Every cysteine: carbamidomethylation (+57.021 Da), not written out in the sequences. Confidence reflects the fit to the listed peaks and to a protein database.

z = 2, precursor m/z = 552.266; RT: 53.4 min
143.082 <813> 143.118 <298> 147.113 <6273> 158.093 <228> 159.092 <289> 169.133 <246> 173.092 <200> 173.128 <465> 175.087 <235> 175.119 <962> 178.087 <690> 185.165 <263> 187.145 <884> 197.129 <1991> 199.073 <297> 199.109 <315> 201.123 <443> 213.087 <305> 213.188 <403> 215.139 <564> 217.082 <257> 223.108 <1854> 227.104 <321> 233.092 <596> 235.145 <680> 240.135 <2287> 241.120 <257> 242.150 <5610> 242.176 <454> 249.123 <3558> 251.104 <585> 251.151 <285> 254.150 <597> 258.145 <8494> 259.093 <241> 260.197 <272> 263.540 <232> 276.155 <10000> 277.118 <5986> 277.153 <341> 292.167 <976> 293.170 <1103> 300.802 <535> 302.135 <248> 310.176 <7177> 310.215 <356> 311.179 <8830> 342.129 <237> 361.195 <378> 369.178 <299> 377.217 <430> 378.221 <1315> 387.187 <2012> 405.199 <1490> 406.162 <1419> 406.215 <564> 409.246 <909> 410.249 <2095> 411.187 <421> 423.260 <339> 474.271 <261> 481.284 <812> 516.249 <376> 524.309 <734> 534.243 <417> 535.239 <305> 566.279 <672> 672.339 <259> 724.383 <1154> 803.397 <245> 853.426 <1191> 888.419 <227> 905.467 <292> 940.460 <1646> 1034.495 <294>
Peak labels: y1 +K at 147.11; y2 +Y at 310.18; y3 +L at 423.26; y4 +T at 524.31; y6 +AE at 724.38; y7 +E at 853.43; y8 +S at 940.46; b2 +YS at 251.10; y2-H2O at 292.17; b2-H2O at 233.09; a2 at 223.11; AET internal at 302.14
Proposed sequence: YSEAETLYK
Chance of being right: 0.99
Close rivals: -
Elemental formula: C50H74N10O18
Explained intensity: 23%
Cleavages seen: 7 of 8
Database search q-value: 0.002
From protein: Kinesin light chain 4 (Klc4, Q5PQM2)
Location: 395-403
Organism: Rattus norvegicus
Precursor neutral mass: 1102.517 Da

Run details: organism=Rattus norvegicus. Sample conditions: strain: Sprague-Dawley; material: liver; treatment: disulfiram; dose: 100 mg/kg body weight; medium: standard diet; time: 12 weeks. Enzyme: trypsin. Spectra were recorded on Q Exactive using HCD fragmentation.